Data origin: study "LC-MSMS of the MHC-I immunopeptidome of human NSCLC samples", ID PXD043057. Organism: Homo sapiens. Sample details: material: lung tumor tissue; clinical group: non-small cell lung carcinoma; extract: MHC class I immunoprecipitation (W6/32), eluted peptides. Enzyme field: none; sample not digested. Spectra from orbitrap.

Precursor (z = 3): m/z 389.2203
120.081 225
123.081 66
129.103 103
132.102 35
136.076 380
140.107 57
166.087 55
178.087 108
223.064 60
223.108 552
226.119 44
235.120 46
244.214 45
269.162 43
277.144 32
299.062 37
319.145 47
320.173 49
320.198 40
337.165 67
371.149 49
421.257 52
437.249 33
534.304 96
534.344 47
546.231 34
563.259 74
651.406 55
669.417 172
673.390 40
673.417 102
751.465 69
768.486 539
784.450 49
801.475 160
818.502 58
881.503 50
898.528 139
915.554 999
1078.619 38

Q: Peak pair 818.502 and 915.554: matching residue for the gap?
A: Here the gap is 97.052, a match for proline (P) with its residue mass of 97.053.

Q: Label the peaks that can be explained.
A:
y7 915.554
a2 223.108
imm(Y) 136.076
imm(F) 120.081
y6-NH3 801.475
y7-NH3 898.528
y5-NH3 673.417
y6 818.502
y1 166.087
int. PQLRR 651.406
y3 421.257
int. PQ 226.119
y8 1078.619

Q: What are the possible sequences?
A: SYPQLRRVF
Certainty: 99%
Could also be: none

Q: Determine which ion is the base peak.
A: It is y7 at m/z 915.554: the last 7 residues (PQLRRVF), charge 1+.

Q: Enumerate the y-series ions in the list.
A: y1, y3, y6, y7 and y8.

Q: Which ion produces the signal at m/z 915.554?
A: The ion observed at m/z 915.554 is y7. It represents the last 7 residues (PQLRRVF), charge 1+.